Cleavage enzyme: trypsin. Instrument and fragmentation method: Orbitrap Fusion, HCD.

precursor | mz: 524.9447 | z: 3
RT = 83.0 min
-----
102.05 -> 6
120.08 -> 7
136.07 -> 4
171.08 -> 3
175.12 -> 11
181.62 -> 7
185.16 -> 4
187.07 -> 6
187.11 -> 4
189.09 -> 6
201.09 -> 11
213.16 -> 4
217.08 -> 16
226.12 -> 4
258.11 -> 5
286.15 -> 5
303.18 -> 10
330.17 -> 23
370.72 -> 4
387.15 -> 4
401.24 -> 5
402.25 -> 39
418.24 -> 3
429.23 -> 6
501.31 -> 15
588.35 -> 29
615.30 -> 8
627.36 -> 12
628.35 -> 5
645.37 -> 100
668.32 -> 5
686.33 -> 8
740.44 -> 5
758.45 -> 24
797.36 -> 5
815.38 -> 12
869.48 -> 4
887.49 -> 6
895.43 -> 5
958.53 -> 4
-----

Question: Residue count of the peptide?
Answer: 15 amino acid residues.

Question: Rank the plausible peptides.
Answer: TDLVGEAELGSVVQR (confident)

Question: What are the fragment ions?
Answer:
mz,ion
102.05,immonium E
175.12,y(1)
185.16,int LV-CO
187.07,int GE
187.11,int SV
189.09,a(2)
201.09,int EA
213.16,int LV
217.08,b(2)
258.11,int GEA
286.15,y(2)-NH3
303.18,y(2)
330.17,b(3)
370.72,y(7)-H2O^2
387.15,int GEAE
401.24,a(4)
402.25,y(3)
429.23,b(4)
501.31,y(4)
588.35,y(5)
615.30,b(6)
627.36,y(6)-H2O
645.37,y(6)
668.32,b(7)-H2O
686.33,b(7)
740.44,y(7)-H2O
758.45,y(7)
797.36,b(8)-H2O
815.38,b(8)
869.48,y(8)-H2O
887.49,y(8)
958.53,y(9)